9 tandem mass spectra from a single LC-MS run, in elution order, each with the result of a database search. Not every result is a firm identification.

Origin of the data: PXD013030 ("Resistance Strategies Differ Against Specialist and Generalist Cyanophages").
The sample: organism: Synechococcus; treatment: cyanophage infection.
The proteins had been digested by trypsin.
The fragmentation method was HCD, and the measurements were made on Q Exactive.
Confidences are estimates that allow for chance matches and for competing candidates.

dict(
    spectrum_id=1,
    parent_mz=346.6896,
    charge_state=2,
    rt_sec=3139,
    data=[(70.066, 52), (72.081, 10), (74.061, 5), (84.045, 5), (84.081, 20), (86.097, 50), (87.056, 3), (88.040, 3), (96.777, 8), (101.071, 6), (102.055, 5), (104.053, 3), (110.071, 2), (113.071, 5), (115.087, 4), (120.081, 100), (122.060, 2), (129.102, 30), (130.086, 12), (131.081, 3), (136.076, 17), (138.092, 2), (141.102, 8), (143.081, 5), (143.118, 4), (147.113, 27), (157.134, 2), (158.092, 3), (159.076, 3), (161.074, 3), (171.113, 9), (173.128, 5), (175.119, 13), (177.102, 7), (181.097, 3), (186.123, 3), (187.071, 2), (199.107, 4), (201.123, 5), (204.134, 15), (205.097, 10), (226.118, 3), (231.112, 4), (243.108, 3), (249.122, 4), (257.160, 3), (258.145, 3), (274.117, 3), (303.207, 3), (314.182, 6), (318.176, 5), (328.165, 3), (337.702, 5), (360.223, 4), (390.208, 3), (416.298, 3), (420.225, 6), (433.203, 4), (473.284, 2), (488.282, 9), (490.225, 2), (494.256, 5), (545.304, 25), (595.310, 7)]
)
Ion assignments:
* 147.113 = y1
* 204.134 = y2
* 360.223 = y4
* 488.282 = y6
* 545.304 = y7
* 205.097 = b2
* 129.102 = y1-H2O
* 130.086 = y1-NH3
* 186.123 = y2-H2O
* 177.102 = a2
* 243.108 = internal GGAG
* 72.081 = imm. V
* 84.081 = imm. K-NH3
* 120.081 = imm. F
What it could be:
  FGGAGVGK (99%)

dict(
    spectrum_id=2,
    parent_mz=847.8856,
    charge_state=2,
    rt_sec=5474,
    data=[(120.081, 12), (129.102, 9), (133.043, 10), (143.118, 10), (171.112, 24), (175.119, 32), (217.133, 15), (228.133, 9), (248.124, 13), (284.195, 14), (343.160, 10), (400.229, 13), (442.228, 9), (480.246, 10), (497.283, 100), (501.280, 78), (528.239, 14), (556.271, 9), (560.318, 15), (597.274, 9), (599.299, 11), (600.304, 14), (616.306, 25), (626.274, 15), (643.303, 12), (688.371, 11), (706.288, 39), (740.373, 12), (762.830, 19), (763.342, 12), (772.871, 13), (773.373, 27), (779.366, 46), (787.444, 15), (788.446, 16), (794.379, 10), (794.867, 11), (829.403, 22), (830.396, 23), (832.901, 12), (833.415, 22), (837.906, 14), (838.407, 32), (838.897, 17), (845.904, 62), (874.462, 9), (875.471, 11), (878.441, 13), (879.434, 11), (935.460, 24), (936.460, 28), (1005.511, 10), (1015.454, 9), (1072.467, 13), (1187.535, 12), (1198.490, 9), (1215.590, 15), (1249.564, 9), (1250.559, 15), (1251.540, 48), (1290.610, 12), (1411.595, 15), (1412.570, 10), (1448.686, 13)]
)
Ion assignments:
* 175.119 = y1
* 400.229 = y4
* 497.283 = y5
* 740.373 = y7
* 1251.540 = y11
* 626.274 = y11(2+)
* 706.288 = y12(2+)
* 762.830 = y13(2+)
* 171.112 = b2
* 284.195 = b3
* 1198.490 = b10
* 143.118 = a2
* 133.043 = imm. C(cam)
What it could be:
  VALC[Carbamidomethyl]YGQM[Dioxidation]NEPPGAR (90%)

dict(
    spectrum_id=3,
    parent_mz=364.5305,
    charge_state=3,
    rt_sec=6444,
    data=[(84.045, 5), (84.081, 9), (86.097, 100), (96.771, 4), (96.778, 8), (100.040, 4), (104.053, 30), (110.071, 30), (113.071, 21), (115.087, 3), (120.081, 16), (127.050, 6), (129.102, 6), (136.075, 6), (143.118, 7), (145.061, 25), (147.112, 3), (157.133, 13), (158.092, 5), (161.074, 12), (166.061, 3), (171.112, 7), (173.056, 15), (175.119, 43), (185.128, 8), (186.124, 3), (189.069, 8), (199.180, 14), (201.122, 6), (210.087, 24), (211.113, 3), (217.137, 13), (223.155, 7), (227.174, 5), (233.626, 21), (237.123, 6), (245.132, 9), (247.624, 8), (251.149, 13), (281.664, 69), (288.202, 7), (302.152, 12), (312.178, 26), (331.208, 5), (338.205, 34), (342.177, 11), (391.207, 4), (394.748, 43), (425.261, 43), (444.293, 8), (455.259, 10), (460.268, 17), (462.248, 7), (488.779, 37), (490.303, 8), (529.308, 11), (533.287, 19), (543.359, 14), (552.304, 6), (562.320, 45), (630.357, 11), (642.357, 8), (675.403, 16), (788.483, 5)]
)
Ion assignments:
* 175.119 = y1
* 312.178 = y2
* 425.261 = y3
* 562.320 = y4
* 281.664 = y4(2+)
* 675.403 = y5
* 338.205 = y5(2+)
* 788.483 = y6
* 394.748 = y6(2+)
* 460.268 = y7(2+)
* 488.779 = y8(2+)
* 173.056 = b2
* 158.092 = y1-NH3
* 145.061 = a2
* 161.074 = internal GM-CO
* 189.069 = internal GM
* 199.180 = internal LL-CO
* 217.137 = internal ML-CO
* 223.155 = internal LH-CO
* 227.174 = internal LL
* 245.132 = internal ML
* 251.149 = internal LH
* 302.152 = internal GML
* 86.097 = imm. L/I
* 104.053 = imm. M
* 110.071 = imm. H
What it could be:
  N[Deamidated]GMLLHIHR (99%)

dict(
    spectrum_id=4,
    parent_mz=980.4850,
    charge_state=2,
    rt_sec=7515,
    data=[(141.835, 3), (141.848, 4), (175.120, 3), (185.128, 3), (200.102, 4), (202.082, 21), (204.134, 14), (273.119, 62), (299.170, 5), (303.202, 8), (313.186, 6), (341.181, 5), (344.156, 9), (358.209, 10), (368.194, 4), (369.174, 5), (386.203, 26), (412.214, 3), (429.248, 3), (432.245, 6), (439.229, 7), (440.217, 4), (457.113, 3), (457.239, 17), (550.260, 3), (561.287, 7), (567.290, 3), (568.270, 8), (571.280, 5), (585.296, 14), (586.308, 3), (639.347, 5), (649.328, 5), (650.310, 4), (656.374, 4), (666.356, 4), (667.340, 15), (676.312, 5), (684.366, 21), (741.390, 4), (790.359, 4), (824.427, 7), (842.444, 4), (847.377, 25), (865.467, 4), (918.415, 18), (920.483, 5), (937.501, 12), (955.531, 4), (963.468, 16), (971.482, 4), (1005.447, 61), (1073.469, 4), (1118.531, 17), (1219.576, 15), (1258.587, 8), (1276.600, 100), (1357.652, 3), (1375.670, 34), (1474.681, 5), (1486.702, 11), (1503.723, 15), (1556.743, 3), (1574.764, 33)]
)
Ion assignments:
* 204.134 = y2
* 303.202 = y3
* 432.245 = y4
* 561.287 = y5
* 676.312 = y6
* 790.359 = y7
* 847.377 = y8
* 918.415 = y9
* 1005.447 = y10
* 1118.531 = y11
* 1219.576 = y12
* 1276.600 = y13
* 1375.670 = y14
* 1503.723 = y15
* 1574.764 = y16
* 202.082 = b2
* 273.119 = b3
* 386.203 = b4
* 457.239 = b5
* 585.296 = b6
* 684.366 = b7
* 741.390 = b8
* 1258.587 = y13-H2O
* 1357.652 = y14-H2O
* 1486.702 = y15-NH3
* 1556.743 = y16-H2O
* 368.194 = b4-H2O
* 369.174 = b4-NH3
* 439.229 = b5-H2O
* 440.217 = b5-NH3
* 567.290 = b6-H2O
* 568.270 = b6-NH3
* 666.356 = b7-H2O
* 667.340 = b7-NH3
* 824.427 = b9-H2O
* 937.501 = b10-H2O
* 358.209 = a4
* 429.248 = a5
* 656.374 = a7
* 971.482 = precursor-H2O(2+)
* 185.128 = internal AI
* 200.102 = internal AQ
* 299.170 = internal NAI
* 313.186 = internal IAQ
What it could be:
  SNAIAQVGTISAGNDEEVGK (99%)

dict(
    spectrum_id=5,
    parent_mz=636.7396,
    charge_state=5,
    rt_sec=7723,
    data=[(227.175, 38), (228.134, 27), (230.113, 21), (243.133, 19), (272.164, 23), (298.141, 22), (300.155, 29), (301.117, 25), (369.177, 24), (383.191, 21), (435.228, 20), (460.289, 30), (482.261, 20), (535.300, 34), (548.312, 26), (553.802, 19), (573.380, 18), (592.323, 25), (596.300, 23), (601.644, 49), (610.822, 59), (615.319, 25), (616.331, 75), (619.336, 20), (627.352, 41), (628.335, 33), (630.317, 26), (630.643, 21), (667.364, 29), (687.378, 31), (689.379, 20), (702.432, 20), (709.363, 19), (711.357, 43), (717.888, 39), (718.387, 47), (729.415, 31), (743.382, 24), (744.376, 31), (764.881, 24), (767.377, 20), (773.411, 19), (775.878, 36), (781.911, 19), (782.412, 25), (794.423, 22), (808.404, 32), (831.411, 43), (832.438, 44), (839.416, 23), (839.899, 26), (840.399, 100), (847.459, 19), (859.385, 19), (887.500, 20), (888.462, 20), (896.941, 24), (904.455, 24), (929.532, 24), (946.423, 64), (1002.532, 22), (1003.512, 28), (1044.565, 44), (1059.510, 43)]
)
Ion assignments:
* 535.300 = y5
* 553.802 = y10(2+)
* 610.822 = y11(2+)
* 667.364 = y12(2+)
* 717.888 = y13(2+)
* 781.911 = y14(2+)
* 832.438 = y15(2+)
* 687.378 = y19(3+)
* 794.423 = y22(3+)
* 709.363 = y13-NH3(2+)
* 773.411 = y14-NH3(2+)
* 383.191 = b4-H2O
* 482.261 = b5-H2O
* 718.387 = y13(2+) 13C
* 782.412 = y14(2+) 13C
What it could be:
  AIESVAVEPSHSPVITQTINGETVK[Carbamidomethyl]PGPHK (15%)
  AIESVAVEPSHSPVITQTINGETVKPGPH[Carbamidomethyl]K (15%)
  AIESVAVEPSHSPVITQTINGE[Carbamidomethyl]TVKPGPHK (5%)

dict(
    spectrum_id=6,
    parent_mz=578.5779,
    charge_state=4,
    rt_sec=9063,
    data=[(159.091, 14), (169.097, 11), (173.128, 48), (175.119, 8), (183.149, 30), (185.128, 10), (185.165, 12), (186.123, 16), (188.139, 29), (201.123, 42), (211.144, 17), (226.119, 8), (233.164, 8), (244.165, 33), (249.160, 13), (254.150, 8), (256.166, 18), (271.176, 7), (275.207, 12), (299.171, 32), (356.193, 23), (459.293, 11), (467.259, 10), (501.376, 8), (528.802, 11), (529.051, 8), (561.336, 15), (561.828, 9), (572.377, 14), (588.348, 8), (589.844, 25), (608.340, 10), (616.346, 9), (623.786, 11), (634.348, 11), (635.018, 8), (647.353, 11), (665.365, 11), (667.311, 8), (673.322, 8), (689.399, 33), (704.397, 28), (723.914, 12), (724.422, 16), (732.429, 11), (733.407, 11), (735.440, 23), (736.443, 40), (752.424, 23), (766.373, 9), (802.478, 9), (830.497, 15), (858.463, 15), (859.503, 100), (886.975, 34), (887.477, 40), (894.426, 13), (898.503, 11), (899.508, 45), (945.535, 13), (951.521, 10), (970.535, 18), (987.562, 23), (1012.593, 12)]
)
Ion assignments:
* 275.207 = y2
* 501.376 = y4
* 830.497 = y7
* 589.844 = y9(2+)
* 647.353 = y10(2+)
* 752.424 = y12(2+)
* 886.975 = y15(2+)
* 634.348 = y16(3+)
* 704.397 = y18(3+)
* 733.407 = y19(3+)
* 201.123 = b2
* 173.128 = a2
* 608.340 = internal PIKPGD
* 887.477 = y15(2+) 13C
What it could be:
  LSPIKPGDPIDYK[Carbamidomethyl]DVDLLKK (60%)
  LSPIKPGDPID[Carbamidomethyl]YKDVDLLKK (10%)

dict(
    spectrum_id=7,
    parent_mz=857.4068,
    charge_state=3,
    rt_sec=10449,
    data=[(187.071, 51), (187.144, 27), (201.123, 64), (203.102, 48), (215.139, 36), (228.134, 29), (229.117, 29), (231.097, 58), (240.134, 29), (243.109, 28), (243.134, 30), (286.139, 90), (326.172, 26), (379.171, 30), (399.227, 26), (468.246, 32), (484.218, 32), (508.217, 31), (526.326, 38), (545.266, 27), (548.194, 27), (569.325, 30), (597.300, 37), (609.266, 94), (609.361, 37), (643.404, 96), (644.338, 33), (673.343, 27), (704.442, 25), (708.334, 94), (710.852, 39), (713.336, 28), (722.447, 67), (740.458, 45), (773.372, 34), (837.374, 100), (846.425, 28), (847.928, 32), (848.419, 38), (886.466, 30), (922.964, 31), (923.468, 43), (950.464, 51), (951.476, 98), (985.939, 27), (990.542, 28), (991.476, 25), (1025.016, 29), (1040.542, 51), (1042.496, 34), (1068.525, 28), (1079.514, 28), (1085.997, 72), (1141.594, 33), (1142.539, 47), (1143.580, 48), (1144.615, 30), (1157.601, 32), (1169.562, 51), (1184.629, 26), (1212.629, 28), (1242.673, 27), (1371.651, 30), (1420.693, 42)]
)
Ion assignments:
* 379.171 = y3
* 508.217 = y4
* 609.266 = y5
* 708.334 = y6
* 837.374 = y7
* 950.464 = y8
* 1079.514 = y9
* 985.939 = y17(2+)
* 1085.997 = y19(2+)
* 1142.539 = y20(2+)
* 187.071 = b2
* 286.139 = b3
* 399.227 = b4
* 545.266 = y5-CH4SO
* 644.338 = y6-CH4SO
* 886.466 = y8-CH4SO
* 468.246 = b5-H2O
* 1371.651 = b13-H2O
What it could be:
  EGVISLEEGKSMETELEVTEGM[Oxidation]R as its M+1 isotope (99%)

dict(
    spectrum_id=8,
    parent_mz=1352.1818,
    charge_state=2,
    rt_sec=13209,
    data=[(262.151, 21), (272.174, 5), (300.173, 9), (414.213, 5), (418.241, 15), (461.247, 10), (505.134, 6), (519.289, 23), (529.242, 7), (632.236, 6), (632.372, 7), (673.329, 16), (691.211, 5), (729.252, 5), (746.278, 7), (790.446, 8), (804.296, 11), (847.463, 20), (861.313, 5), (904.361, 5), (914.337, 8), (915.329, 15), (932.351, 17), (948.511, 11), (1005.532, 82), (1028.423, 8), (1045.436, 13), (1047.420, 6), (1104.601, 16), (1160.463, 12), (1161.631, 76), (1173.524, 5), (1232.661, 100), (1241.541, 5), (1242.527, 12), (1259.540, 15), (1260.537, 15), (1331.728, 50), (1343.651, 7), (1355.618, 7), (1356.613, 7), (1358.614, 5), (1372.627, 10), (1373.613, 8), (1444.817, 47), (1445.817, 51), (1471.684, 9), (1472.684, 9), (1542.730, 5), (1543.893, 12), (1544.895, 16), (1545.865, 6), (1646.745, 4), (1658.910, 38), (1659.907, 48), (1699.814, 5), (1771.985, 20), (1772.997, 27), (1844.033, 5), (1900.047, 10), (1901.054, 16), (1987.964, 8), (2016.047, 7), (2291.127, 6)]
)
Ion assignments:
* 262.151 = y2
* 418.241 = y4
* 519.289 = y5
* 632.372 = y6
* 790.446 = y8
* 847.463 = y9
* 948.511 = y10
* 1005.532 = y11
* 1104.601 = y12
* 1161.631 = y13
* 1232.661 = y14
* 1331.728 = y15
* 1444.817 = y16
* 1543.893 = y17
* 1658.910 = y18
* 1771.985 = y19
* 1900.047 = y21
* 300.173 = b2
* 414.213 = b3
* 529.242 = b4
* 804.296 = b6
* 861.313 = b7
* 932.351 = b8
* 1045.436 = b9
* 1160.463 = b10
* 1259.540 = b11
* 1372.627 = b12
* 1471.684 = b13
* 1542.730 = b14
* 914.337 = b8-H2O
* 915.329 = b8-NH3
* 1028.423 = b9-NH3
* 1241.541 = b11-H2O
* 1242.527 = b11-NH3
* 272.174 = a2
* 904.361 = a8
* 1343.651 = precursor-NH3(2+)
* 505.134 = internal NDC[Carbamidomethyl]D
* 1260.537 = b11 13C
* 1445.817 = y16 13C
* 1472.684 = b13 13C
* 1544.895 = y17 13C
* 1659.907 = y18 13C
* 1772.997 = y19 13C
* 1901.054 = y21 13C
What it could be:
  IWNDC[Carbamidomethyl]DGAIDVLVAGVGTGGTITGVSR (90%)

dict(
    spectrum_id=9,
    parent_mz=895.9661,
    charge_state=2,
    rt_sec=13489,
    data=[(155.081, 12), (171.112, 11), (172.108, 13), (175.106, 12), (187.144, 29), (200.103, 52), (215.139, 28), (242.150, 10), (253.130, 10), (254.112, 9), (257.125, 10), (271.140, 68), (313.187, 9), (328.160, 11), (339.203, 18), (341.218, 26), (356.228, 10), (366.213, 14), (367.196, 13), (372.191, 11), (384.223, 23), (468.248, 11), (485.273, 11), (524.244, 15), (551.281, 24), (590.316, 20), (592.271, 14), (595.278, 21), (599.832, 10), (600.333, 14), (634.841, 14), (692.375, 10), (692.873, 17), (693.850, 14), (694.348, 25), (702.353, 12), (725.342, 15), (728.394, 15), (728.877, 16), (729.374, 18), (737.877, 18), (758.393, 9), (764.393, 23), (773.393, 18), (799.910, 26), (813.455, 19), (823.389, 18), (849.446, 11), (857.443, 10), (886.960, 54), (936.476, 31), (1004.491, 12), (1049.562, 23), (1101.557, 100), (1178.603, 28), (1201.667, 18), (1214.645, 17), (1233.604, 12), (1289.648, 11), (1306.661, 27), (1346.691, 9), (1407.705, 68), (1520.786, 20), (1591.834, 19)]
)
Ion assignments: no assignments
What it could be: unassigned